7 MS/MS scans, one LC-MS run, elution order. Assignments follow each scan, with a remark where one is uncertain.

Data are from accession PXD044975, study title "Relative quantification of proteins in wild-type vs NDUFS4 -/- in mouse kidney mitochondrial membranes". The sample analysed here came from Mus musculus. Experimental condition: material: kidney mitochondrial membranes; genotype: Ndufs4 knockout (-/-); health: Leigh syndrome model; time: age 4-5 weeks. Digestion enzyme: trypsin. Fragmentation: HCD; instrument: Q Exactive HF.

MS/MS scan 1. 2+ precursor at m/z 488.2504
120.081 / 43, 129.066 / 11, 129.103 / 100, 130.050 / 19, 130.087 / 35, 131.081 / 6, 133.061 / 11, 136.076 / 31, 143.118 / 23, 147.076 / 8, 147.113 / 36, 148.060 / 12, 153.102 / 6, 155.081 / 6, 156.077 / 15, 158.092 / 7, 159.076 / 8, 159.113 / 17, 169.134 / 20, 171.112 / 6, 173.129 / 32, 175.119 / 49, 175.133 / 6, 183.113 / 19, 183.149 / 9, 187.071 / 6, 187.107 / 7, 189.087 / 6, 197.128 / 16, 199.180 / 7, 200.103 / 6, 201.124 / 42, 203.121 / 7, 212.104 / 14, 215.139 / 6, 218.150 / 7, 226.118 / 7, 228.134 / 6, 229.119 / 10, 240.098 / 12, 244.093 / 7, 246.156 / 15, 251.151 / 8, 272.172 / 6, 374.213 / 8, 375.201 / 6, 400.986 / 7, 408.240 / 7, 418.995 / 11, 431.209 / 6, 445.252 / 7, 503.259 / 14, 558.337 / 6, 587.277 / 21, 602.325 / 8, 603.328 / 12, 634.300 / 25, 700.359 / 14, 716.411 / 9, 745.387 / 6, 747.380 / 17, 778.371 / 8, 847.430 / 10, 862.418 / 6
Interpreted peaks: {"y1 +R": 175.119, "y2 +A": 246.156, "y3 +Q": 374.213, "y4 +E": 503.259, "y5 +M": 634.300, "y6 +I": 747.380, "b2 +EV": 229.119, "y1-NH3": 158.092, "a2": 201.124}
Candidate peptides: {"EVIMEQAR": 0.99}
Protein's organism: Mus musculus
Precursor neutral mass: 974.486 Da

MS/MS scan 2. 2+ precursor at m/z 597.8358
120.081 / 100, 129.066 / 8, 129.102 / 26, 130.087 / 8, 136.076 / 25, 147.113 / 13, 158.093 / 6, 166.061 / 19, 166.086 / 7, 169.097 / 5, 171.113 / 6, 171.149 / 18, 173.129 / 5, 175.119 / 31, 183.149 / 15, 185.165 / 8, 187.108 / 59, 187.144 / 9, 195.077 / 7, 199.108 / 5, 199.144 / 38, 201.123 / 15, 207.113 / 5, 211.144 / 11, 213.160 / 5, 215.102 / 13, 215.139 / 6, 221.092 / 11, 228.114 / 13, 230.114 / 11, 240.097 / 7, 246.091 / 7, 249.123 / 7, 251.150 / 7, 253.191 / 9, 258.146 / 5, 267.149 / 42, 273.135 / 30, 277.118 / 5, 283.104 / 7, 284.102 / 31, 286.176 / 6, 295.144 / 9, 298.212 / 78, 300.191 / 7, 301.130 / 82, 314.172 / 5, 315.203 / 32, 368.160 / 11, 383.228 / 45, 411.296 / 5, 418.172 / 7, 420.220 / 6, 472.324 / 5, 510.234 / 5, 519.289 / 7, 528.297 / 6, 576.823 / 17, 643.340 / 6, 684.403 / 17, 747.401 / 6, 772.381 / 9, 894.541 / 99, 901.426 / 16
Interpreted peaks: {"y1 +R": 175.119, "y6": 684.403, "y8 +PL": 894.541, "b2 +YH": 301.130, "y1-NH3": 158.093, "a2": 273.135, "ALE internal": 314.172, "immonium Y": 136.076}
Candidate peptides: {"YHPLPVALER": 0.45}
Precursor neutral mass: 1193.657 Da

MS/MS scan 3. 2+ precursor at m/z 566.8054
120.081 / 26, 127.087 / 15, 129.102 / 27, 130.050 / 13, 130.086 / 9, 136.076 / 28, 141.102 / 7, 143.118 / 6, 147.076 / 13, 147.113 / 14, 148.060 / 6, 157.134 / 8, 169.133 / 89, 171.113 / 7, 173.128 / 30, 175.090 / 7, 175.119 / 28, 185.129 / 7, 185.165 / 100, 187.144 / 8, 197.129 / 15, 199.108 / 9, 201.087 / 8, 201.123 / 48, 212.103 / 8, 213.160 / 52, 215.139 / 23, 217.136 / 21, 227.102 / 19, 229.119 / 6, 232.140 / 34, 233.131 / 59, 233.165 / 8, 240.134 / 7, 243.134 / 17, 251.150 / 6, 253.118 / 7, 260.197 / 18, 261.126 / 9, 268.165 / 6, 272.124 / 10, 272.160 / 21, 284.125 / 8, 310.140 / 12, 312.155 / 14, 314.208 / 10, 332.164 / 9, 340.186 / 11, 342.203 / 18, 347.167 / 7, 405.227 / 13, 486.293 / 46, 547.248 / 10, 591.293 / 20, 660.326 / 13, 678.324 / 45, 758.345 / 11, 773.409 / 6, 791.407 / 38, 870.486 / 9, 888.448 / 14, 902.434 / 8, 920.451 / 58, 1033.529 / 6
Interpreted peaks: {"y1 +R": 175.119, "y3 +MV": 405.227, "y5 +GE": 591.293, "y6 +S": 678.324, "y7 +L": 791.407, "y8 +E": 920.451, "y9 +L": 1033.529, "b2 +VL": 213.160, "b3 +E": 342.203, "y8-H2O": 902.434, "a2": 185.165, "a3": 314.208}
Candidate peptides: {"VLELSGEMVR": 0.99}
Protein's organism: Mus musculus
Precursor neutral mass: 1131.596 Da

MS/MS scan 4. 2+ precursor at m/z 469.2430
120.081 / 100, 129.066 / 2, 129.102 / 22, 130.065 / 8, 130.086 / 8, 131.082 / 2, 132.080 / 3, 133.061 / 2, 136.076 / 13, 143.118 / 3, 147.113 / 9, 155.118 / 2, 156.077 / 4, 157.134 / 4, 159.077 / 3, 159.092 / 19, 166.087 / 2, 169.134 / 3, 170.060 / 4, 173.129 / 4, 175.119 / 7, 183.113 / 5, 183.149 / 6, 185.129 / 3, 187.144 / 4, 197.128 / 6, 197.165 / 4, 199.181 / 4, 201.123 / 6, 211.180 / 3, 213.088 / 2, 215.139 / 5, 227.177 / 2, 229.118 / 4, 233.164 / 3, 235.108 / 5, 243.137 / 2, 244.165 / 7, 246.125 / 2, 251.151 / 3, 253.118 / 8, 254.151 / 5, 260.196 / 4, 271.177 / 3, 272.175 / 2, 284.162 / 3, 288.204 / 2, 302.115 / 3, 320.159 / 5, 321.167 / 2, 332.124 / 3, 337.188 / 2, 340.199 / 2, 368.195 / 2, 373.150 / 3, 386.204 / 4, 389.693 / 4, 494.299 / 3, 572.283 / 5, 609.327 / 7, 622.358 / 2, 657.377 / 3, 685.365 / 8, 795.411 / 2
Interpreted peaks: {"y2 +FS": 253.118, "b3 +KAA": 271.177, "b4 +D": 386.204, "b5 +W": 572.283, "b6 +L": 685.365, "y2-H2O": 235.108, "b2-NH3": 183.113, "b3-NH3": 254.151, "b4-H2O": 368.195, "a6": 657.377, "DW internal": 302.115, "ADW internal": 373.150, "immonium F": 120.081, "immonium W": 159.092}
Candidate peptides: {"KAADWLFS": 0.50}
Precursor neutral mass: 936.471 Da

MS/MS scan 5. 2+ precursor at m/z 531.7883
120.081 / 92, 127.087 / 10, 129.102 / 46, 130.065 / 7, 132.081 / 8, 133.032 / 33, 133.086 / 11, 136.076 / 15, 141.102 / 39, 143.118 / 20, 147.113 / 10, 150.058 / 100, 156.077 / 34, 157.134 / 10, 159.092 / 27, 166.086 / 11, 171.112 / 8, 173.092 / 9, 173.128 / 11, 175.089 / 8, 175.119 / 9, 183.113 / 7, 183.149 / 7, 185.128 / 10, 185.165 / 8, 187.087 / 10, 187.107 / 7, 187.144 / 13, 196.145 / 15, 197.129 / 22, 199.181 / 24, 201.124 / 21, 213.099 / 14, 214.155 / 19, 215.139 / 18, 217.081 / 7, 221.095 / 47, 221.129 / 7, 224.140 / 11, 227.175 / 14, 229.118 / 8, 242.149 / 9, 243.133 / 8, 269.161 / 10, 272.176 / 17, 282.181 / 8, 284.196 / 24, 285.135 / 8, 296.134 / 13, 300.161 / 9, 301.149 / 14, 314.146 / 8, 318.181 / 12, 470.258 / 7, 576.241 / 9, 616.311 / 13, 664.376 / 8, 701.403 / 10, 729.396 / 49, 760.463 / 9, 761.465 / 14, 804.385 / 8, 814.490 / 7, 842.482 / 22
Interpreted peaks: {"y1 +M": 150.058, "y2 +A": 221.095, "b6": 616.311, "b7 +L": 729.396, "b8 +L": 842.482, "a7": 701.403, "a8": 814.490, "LGL internal": 284.196}
Candidate peptides: {"KMGELGLLAM": 0.80}
Precursor neutral mass: 1061.562 Da

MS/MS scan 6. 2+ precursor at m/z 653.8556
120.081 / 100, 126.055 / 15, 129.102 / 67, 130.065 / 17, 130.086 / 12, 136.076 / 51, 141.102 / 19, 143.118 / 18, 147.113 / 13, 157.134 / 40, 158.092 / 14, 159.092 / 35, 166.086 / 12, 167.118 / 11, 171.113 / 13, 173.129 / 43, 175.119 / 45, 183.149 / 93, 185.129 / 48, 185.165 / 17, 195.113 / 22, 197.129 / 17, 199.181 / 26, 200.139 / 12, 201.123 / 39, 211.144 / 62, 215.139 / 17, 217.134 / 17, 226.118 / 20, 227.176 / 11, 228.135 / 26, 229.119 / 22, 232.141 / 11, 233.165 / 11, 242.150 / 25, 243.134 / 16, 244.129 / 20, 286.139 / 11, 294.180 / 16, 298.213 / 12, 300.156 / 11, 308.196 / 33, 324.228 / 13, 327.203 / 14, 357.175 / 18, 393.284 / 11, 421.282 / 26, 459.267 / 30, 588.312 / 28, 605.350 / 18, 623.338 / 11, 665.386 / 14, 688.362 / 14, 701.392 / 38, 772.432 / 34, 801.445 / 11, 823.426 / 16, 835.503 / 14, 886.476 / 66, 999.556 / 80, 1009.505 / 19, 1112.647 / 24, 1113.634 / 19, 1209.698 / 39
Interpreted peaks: {"y1 +F": 166.086, "y2 +K": 294.180, "y5 +TLD": 623.338, "y7 +EA": 823.426, "y8 +W": 1009.505, "b2 +LA": 185.129, "b3 +I": 298.213, "y10-H2O++": 588.312, "b2-H2O": 167.118, "a2": 157.134, "immonium F": 120.081, "immonium W": 159.092}
Candidate peptides: {"LAIWEATLDKF": 0.80}
Precursor neutral mass: 1305.697 Da

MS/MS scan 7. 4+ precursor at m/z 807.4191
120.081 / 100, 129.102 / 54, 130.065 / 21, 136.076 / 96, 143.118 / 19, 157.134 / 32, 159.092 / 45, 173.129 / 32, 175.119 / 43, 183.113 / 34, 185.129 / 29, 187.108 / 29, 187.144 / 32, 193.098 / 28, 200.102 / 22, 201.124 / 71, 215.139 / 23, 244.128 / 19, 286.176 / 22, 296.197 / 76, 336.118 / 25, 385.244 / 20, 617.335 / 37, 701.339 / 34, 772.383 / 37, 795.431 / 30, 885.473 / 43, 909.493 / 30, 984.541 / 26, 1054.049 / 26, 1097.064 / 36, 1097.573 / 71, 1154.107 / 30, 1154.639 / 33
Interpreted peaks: {"y1 +R": 175.119, "y6": 701.339, "y7 +A": 772.383, "y8 +L": 885.473, "y9 +V": 984.541, "y11 +AV": 1154.639, "y15++": 795.431, "y21++": 1097.064, "b2 +VT": 201.124, "b4 +IA": 385.244, "b2-H2O": 183.113, "b3-H2O": 296.197, "a2": 173.129, "IA-CO internal": 157.134, "IA internal": 185.129, "TI-CO internal": 187.144, "AQ internal": 200.102, "TI internal": 215.139, "TIA internal": 286.176, "GYD internal": 336.118, "immonium F": 120.081, "immonium Y": 136.076, "y21++ 13C": 1097.573}
Candidate peptides: {"VTIAQGYDALSSMANISGYKAVVLAANHFGR picked at isotope +2": 0.65, "VTIAQGYDALSSMAN(deam)ISGYKAVVLAANHFGR picked at isotope +1": 0.25}
A deamidated peptide is hard to tell from a heavier isotope of the unmodified one.
Protein's organism: Mus musculus
Precursor neutral mass: 3225.647 Da (M+2 peak)